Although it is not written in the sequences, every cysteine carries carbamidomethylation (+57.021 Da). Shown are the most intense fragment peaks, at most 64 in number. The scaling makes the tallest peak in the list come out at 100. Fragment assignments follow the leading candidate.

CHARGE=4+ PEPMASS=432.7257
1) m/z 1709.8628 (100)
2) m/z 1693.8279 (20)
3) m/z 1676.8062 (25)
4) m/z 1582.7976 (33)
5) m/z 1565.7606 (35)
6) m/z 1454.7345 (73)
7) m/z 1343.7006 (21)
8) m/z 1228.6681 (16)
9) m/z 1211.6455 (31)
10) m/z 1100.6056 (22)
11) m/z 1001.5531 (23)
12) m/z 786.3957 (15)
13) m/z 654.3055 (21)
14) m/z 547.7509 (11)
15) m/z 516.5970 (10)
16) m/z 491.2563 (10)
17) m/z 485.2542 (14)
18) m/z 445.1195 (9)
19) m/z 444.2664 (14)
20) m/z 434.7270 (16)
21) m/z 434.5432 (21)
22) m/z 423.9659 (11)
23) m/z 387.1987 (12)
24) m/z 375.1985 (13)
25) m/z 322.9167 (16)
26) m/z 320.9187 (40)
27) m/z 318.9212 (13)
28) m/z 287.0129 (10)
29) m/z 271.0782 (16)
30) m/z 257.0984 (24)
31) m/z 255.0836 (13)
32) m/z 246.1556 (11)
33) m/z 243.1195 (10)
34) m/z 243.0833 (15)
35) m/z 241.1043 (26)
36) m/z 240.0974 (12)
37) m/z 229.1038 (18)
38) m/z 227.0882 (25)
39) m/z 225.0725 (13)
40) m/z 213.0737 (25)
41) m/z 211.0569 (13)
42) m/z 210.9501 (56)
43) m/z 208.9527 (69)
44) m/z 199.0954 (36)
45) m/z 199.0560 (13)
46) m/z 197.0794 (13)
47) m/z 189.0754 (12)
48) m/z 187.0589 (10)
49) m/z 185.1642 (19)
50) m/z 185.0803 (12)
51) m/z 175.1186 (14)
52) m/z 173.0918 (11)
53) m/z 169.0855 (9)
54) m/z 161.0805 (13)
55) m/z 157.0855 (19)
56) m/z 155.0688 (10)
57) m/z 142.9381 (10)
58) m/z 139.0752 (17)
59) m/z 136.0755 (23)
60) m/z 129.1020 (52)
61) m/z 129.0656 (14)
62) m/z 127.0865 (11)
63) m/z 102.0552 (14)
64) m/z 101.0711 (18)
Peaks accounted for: 1454.73 -> y_12-NH3, 1582.80 -> y_13-NH3, 1211.65 -> y_10-NH3, 1001.55 -> y_8, 1100.61 -> y_9, 1343.70 -> y_11, 101.07 -> a_1, 1228.67 -> y_10, 102.06 -> immonium E, 175.12 -> y_1, 375.20 -> y_3, 240.10 -> b_2-NH3, 547.75 -> b_9-H2O(2+), 246.16 -> y_2, 491.26 -> y_12(3+)
Putative IDs:
1) QQQDQVDRNIKEAR: 99%
Formula: C69H118N26O26
Cleavages seen: 8 of 13
Precursor neutral mass: 1726.874 Da

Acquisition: The study's record names Homo sapiens and Mus musculus. Sample details: method: HCD, Orbitrap MS/MS peak list (MaxQuant). The protease here was trypsin. Fragment peaks have been charge-reduced to 1+ wherever their charge could be determined.